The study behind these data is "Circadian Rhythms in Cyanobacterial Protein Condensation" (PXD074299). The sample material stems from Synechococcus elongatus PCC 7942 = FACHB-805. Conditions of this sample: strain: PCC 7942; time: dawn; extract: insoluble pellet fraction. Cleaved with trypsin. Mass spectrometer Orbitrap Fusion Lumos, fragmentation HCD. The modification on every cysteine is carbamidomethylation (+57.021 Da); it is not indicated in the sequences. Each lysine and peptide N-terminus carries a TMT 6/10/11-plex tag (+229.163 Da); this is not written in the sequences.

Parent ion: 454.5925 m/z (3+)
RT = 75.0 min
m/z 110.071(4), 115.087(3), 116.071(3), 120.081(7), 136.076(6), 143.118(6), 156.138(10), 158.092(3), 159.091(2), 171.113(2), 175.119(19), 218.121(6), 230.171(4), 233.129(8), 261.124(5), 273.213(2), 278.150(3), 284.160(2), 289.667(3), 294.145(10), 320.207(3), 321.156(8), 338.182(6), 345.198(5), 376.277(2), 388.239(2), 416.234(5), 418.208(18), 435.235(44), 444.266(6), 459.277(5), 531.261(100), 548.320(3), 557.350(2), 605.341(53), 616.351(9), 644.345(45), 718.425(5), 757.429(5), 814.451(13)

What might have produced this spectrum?
DADLIGIPYR
Match probability: 99%

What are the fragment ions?
175.119 -> y1, 338.182 -> y2, 435.235 -> y3, 218.121 -> y3²⁺, 548.320 -> y4, 605.341 -> y5, 718.425 -> y6, 345.198 -> b1, 416.234 -> b2, 531.261 -> b3, 644.345 -> b4, 757.429 -> b5, 814.451 -> b6, 158.092 -> y1-NH3, 321.156 -> y2-NH3, 418.208 -> y3-NH3, 388.239 -> a2, 616.351 -> a4, 143.118 -> internal IG-CO, 171.113 -> internal IG, 233.129 -> internal PY-CO, 261.124 -> internal PY, 136.076 -> imm. Y, 230.171 -> tag ion